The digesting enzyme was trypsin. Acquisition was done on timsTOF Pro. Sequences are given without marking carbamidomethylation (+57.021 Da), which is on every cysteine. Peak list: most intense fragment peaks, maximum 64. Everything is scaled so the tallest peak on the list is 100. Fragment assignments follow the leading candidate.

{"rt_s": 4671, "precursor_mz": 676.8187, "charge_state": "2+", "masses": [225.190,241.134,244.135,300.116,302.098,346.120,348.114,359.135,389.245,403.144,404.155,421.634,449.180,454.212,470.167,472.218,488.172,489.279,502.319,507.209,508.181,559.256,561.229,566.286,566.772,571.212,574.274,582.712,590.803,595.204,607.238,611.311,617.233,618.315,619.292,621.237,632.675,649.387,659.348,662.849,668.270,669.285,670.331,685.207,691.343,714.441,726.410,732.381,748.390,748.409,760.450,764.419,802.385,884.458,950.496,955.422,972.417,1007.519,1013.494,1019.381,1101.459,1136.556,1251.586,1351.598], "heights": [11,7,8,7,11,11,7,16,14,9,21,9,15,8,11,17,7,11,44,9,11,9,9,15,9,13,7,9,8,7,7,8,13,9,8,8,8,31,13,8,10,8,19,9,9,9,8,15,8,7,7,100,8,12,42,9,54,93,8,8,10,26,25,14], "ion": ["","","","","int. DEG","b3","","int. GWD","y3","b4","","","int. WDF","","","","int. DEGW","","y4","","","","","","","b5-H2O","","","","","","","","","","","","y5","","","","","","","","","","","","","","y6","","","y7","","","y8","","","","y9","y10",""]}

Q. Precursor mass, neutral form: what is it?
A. Multiplying (m/z − 1.00728) by 2 gives a neutral mass of 1351.623 Da.

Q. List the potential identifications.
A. TDEGWDFLLEK
Assignment confidence: 99%
Next best: none

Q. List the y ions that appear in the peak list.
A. y3, y4, y5, y6, y7, y8, y9 and y10.

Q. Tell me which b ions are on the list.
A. b3 and b4.

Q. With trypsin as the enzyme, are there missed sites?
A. Zero missed sites.

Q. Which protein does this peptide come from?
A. Aminopeptidase (erap1a, A0A6P6QD46, Carassius auratus), residues 774 to 784 (shared; other genes: 8).